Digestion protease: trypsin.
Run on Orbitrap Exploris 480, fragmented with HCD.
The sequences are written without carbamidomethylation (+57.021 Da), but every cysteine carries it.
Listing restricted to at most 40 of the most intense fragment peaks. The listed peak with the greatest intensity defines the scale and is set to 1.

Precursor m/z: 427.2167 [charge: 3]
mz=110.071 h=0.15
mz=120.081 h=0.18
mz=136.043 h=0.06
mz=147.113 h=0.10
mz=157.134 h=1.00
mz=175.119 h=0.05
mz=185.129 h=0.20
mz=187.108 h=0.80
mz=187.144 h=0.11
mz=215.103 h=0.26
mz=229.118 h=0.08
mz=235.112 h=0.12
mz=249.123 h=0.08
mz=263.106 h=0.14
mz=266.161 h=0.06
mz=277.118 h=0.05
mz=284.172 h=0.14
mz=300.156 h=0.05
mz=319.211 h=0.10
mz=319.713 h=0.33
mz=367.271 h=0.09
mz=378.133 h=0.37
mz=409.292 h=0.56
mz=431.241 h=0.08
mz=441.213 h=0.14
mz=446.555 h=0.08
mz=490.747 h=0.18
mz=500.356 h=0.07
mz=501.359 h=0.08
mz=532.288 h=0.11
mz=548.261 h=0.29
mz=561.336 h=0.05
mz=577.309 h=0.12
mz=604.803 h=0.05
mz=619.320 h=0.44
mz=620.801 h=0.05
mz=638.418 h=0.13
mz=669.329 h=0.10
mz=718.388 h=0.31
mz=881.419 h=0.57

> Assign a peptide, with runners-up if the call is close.
ALDVM(+31.99)VSTFHK - 0.90

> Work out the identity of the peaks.
157.134 a2, 187.108 internal VS, 881.419 y7, 619.320 y5, 378.133 internal DVM(+31.99), 718.388 y6, 548.261 y9^2, 215.103 internal DV, 185.129 b2, 490.747 y8^2, 120.081 F immonium, 110.071 H immonium, 284.172 y2, 441.213 y7^2, 263.106 internal VM(+31.99), 235.112 internal VM(+31.99)-CO, 532.288 y4, 147.113 y1, 431.241 y3, 249.123 internal TF, 229.118 internal LD, 266.161 y2-H2O, 604.803 y10^2, 300.156 b3

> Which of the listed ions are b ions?
b2 and b3.

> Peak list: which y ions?
y1, y2, y3, y4, y5, y6, y7, y8, y9 and y10.

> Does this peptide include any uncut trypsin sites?
No, none.